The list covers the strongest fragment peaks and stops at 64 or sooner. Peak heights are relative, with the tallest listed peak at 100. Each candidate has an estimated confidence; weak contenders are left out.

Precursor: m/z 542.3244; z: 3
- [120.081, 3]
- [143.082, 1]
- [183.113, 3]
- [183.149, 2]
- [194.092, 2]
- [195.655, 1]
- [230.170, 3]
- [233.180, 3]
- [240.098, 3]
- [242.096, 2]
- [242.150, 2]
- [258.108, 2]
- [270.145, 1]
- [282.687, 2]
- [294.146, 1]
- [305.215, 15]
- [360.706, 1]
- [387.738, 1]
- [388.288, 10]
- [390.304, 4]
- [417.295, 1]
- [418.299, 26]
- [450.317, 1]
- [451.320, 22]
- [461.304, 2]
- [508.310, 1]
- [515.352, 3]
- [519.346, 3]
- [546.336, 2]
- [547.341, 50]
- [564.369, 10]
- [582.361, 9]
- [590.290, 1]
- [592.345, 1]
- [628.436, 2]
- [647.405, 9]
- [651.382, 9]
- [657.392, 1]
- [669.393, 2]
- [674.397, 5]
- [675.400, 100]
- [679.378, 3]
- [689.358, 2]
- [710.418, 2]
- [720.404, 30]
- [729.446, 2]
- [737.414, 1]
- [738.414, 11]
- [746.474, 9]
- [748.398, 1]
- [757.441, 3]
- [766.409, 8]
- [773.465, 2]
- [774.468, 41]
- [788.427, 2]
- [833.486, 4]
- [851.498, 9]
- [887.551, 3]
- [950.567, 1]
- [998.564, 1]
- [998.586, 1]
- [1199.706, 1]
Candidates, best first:
  [TMTpro]-LEQVLS[Dehydrated]SMK[TMTpro]	0.70
  [TMTpro]-LEQVLSS[Dehydrated]MK[TMTpro]	0.20
Protein: Isocitrate dehydrogenase [NAD] subunit beta, mitochondrial (Idh3B, Q68FX0); Residues: 97-105; Taxon: Rattus norvegicus
Fragment ions for the first candidate: 183.113 is int(LS[Dehydrated]) | 240.098 is int(EQ-H2O) | 258.108 is int(EQ) | 270.145 is int(LS[Dehydrated]S) | 305.215 is whole tag | 360.706 is y4-H2O++ | 390.304 is a1 | 418.299 is b1 | 451.320 is y1 | 519.346 is a2 | 547.341 is b2 | 582.361 is y2 | 647.405 is a3 | 651.382 is y3-H2O | 657.392 is b3-H2O | 669.393 is y3 | 675.400 is b3 | 720.404 is y4-H2O | 738.414 is y4 | 746.474 is a4 | 757.441 is b4-NH3 | 774.468 is b4 | 833.486 is y5-H2O | 851.498 is y5 | 887.551 is b5 | 950.567 is y6

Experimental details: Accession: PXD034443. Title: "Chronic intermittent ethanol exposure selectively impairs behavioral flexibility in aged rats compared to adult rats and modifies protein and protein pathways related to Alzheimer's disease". The sample derives from Rattus norvegicus. Experimental condition: material: hippocampus; time: aged (70 weeks old at start); tmt mix: ethanol gavage and water gavage rats; fraction: 5. Protease for the digest: trypsin. What were the spectra measured on? Q Exactive HF.